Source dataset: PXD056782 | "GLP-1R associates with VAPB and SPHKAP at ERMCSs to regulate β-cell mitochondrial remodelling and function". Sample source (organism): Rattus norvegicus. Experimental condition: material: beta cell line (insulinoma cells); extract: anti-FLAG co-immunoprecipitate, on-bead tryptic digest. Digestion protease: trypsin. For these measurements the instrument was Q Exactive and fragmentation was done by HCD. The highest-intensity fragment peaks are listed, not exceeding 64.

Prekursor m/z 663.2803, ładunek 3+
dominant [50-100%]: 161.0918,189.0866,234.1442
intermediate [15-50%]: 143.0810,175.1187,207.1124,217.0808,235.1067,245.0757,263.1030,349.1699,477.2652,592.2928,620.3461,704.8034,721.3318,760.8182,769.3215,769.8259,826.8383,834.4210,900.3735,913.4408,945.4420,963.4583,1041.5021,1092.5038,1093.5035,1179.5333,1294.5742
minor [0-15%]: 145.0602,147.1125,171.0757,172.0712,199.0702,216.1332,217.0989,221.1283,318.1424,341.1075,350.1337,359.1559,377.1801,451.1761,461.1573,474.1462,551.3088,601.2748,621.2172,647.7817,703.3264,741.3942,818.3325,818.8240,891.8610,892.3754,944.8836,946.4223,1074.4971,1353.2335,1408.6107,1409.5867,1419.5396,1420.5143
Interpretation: TSFDENDSEELEDKDSK
Reliability: confident
Mods: none
Molecular formula: C80H122N20O39
Precursor error: +0.6 ppm
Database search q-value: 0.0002
Measured neutral mass: 1986.819 Da
Residues whose order the peaks leave open: T1-S2
Fragment ions:
147.1125 → y(1)
161.0918 → a(2)
171.0757 → b(2)-H2O
189.0866 → b(2)
199.0702 → internal SE-H2O
207.1124 → internal SF-CO
216.1332 → y(2)-H2O
217.0808 → internal SE
234.1442 → y(2)
235.1067 → internal SF
245.0757 → internal DE
263.1030 → internal FD
318.1424 → b(3)-H2O
349.1699 → y(3)
350.1337 → internal SFD
359.1559 → internal DKD
451.1761 → b(4)
474.1462 → internal DEND
477.2652 → y(4)
592.2928 → y(5)
647.7817 → y(11)++
703.3264 → y(6)-H2O
704.8034 → y(12)++
721.3318 → y(6)
760.8182 → y(13)-NH3++
769.3215 → y(13)++
769.8259 → y(13)++ isotope
818.3325 → y(14)-NH3++
826.8383 → y(14)++
834.4210 → y(7)
891.8610 → y(15)-NH3++
900.3735 → y(15)++
945.4420 → y(8)-H2O
946.4223 → y(8)-NH3
963.4583 → y(8)
1074.4971 → y(9)-H2O
1092.5038 → y(9)
1093.5035 → y(9) isotope
1179.5333 → y(10)
1294.5742 → y(11)
1408.6107 → y(12)